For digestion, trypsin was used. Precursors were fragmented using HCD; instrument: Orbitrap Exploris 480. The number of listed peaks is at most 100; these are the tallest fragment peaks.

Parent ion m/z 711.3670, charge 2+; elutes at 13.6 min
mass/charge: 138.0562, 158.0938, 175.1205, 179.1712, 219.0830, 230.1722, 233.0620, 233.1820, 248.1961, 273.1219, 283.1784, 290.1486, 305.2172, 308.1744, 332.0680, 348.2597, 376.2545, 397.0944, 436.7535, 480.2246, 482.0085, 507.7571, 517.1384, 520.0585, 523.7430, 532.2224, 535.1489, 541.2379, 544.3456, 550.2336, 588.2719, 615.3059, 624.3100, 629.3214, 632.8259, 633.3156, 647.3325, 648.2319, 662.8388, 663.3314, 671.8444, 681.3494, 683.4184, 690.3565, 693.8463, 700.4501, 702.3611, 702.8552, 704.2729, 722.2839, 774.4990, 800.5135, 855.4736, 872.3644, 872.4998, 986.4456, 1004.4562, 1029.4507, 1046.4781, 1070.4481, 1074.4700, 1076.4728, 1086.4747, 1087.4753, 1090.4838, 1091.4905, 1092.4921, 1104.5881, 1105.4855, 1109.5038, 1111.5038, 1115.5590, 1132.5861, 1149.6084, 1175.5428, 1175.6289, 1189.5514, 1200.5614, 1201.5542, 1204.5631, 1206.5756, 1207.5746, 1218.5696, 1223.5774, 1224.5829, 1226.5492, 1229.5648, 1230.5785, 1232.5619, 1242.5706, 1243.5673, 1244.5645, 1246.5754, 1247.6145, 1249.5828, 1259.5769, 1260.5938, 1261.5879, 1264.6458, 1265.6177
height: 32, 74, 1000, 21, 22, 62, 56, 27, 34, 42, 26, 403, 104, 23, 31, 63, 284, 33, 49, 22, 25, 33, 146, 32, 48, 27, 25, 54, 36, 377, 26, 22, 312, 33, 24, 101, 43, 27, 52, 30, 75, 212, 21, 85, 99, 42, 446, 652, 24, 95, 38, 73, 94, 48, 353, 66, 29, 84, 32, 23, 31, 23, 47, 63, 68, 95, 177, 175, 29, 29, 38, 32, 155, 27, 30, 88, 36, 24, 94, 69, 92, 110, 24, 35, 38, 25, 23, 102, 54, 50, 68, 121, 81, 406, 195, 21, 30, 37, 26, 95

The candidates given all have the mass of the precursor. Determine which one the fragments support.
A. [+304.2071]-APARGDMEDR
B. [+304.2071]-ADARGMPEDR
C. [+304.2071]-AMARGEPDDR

Candidate A.

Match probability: 99%
Fragment matches: y1-17 (158.0938), y1 (175.1205), y2-17 (273.1219), y2 (290.1486), cleaved tag (305.2172), a1 (348.2597), b1 (376.2545), b6(2+) (436.7535), y9(2+) (523.7430), y4-18 (532.2224), b3 (544.3456), y4 (550.2336), b9-18(2+) (615.3059), b9(2+) (624.3100), y5-17 (648.2319), b4-17 (683.4184), b4 (700.4501), prec-18(2+) (702.3611), prec-17(2+) (702.8552), y6-18 (704.2729), y6 (722.2839), b6-17 (855.4736), b6 (872.4998), y9-17 (1029.4507), y9 (1046.4781), a8 (1104.5881), b8-17 (1115.5590), b8 (1132.5861), b9-17 (1230.5785), b9 (1247.6145)